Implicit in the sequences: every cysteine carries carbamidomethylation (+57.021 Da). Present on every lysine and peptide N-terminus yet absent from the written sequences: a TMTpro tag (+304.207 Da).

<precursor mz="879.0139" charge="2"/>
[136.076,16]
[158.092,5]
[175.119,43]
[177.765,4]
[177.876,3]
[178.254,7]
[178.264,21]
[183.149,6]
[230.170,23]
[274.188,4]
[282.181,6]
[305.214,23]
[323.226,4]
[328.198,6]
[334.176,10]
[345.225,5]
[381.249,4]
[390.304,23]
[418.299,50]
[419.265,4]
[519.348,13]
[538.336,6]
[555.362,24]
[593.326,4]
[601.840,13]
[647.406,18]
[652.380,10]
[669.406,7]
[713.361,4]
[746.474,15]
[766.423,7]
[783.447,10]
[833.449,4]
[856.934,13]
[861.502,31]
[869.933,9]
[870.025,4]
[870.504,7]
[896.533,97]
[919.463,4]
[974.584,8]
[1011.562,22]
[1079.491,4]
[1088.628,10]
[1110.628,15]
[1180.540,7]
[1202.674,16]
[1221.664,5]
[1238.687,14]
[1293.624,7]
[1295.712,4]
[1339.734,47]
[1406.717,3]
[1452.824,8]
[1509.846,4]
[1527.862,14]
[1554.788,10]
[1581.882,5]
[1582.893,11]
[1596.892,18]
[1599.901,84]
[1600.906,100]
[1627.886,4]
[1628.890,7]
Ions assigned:
175.119: y1 +R
274.188: y2 +V
345.225: y3 +A
555.362: y5 +PI
669.406: y6 +N
783.447: y7 +N
896.533: y8 +L
1011.562: y9 +D
1110.628: y10 +V
1238.687: y11 +Q
1339.734: y12 +T
418.299: b1 +L
519.348: b2 +T
647.406: b3 +Q
746.474: b4 +V
861.502: b5 +D
974.584: b6 +L
1088.628: b7 +N
1202.674: b8 +N
158.092: y1-NH3
328.198: y3-NH3
538.336: y5-NH3
652.380: y6-NH3
766.423: y7-NH3
1221.664: y11-NH3
390.304: a1
870.504: parent-NH3(2+)
282.181: int(PIA)
381.249: int(PIAV)
305.214: cleaved tag
Rank 1: LTQVDLNNPIAVR
P(correct): 99%
PTMs: only the fixed ones; Elemental formula: C71[13C]7H134N20[15N]2O23; Intensity explained: 56%; Measured neutral mass: 1756.013 Da; Stretches of unproven order: P9-I10

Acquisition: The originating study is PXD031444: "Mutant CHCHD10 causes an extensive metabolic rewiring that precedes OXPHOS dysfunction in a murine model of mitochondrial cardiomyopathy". The sample is from Mus musculus. Recorded for this sample: material: heart. Peptides were generated by digestion with trypsin. Peptides were fragmented with HCD and the spectra were recorded on Orbitrap Fusion Lumos.